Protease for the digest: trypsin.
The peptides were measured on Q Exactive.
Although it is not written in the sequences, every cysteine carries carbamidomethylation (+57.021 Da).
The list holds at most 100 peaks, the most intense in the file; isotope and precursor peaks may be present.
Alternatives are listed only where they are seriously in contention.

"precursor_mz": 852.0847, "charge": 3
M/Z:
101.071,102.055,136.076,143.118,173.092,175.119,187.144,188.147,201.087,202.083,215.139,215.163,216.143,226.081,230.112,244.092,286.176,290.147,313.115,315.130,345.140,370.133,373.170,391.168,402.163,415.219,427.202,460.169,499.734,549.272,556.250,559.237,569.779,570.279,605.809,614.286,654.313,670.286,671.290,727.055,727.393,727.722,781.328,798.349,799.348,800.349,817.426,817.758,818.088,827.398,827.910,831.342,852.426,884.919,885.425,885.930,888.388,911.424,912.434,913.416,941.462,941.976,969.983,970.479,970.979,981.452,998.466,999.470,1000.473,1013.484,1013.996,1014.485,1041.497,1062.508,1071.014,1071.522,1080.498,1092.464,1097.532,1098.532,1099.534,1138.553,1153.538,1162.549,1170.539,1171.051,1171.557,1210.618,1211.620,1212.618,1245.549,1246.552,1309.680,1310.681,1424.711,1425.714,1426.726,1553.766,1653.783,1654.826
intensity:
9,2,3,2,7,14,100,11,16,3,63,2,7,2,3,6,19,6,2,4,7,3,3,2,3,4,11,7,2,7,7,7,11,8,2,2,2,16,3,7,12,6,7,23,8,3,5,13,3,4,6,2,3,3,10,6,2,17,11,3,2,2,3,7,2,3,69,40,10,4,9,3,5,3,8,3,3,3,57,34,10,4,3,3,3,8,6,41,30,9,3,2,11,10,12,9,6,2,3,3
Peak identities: y(1) +R = 175.119, y(2) +D = 290.147, y(3) +H = 427.202, y(4) +E = 556.250, y(5) +N = 670.286, y(6) +Q = 798.349, y(7) +L = 911.424, y(8) +S = 998.466, y(8)(2+) = 499.734, y(9) +V = 1097.532, y(9)(2+) = 549.272, y(10) +I = 1210.618, y(10)(2+) = 605.809, y(11) +V = 1309.680, y(12) +D = 1424.711, y(14)(2+) +TQ = 827.398, y(15)(2+) +D = 884.919, y(16)(2+) +L = 941.462, y(17)(2+) +G = 969.983, y(18)(2+) +S = 1013.484, y(21)(2+) +AEN = 1170.539, b(2) +TL = 215.139, b(3) +A = 286.176, b(4) +E = 415.219, b(12) = 1245.549, y(6)-NH3 = 781.328, y(6)-NH3(2+) = 391.168, y(8)-NH3 = 981.452, y(9)-NH3 = 1080.498, a(2) = 187.144, internal AE-CO = 173.092, internal AE = 201.087, internal NS = 202.083, internal EN-H2O = 226.081, internal TQ = 230.112, internal EN = 244.092, internal AEN = 315.130, internal DTQ = 345.140, internal SGLD = 373.170, internal AENS = 402.163, internal DTQD = 460.169, imm. Q = 101.071, imm. E = 102.055, a(2) isotope = 188.147, b(2) isotope = 216.143, y(5) isotope = 671.290, y(6) isotope = 799.348, y(6) 2nd isotope = 800.349, y(7) isotope = 912.434, y(8) isotope = 999.470, y(8) 2nd isotope = 1000.473, y(9) isotope = 1098.532, y(9) 2nd isotope = 1099.534, y(10) isotope = 1211.620, y(10) 2nd isotope = 1212.618, b(12) isotope = 1246.552, y(11) isotope = 1310.681, y(12) isotope = 1425.714, y(12) 2nd isotope = 1426.726
Proposed sequence: TLAENSGLDTQDVIVSLQNEHDR, probability 99%
Formula: C105H172N32O42
Theoretical neutral mass: 2553.2307 Da
Precursor error: +0.6 ppm
Intensity explained: 80%
Measured neutral mass: 2553.232 Da
Residues the ladder does not order: T1-L2, T10-Q11